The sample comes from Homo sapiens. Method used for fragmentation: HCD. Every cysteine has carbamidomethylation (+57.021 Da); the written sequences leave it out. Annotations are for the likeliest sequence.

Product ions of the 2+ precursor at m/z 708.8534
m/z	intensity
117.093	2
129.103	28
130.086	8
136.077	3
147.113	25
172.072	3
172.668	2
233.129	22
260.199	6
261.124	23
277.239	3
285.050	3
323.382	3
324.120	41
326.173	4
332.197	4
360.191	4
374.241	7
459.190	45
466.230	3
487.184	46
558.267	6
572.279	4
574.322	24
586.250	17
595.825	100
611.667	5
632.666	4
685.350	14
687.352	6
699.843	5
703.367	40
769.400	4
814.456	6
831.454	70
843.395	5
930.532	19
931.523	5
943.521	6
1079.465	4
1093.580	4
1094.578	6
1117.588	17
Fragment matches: y1 147.113; y2 260.199; y3 374.241; y5 574.322; y6 703.367; y7 831.454; y8 930.532; y9 1093.580; y10^2 595.825; b3 324.120; b4 487.184; b5 586.250; b7 843.395; y1-H2O 129.103; y1-NH3 130.086; y6-H2O 685.350; a4 459.190; prec-H2O^2 699.843; internal-PY-CO 233.129; internal-PY 261.124; internal-PYV 360.191; imm Y 136.077; y9 M+1 1094.578
Peptide call: [Gln->pyro-Glu]-QDPYVKEAENLK
Estimated confidence: confident
Error: -0.7 ppm | Explained intensity: 86% | Bonds covered: 9 of 11 | Neutral mass: 1415.692 Da | Residues whose order the peaks leave open: Q1-D2, A8-E9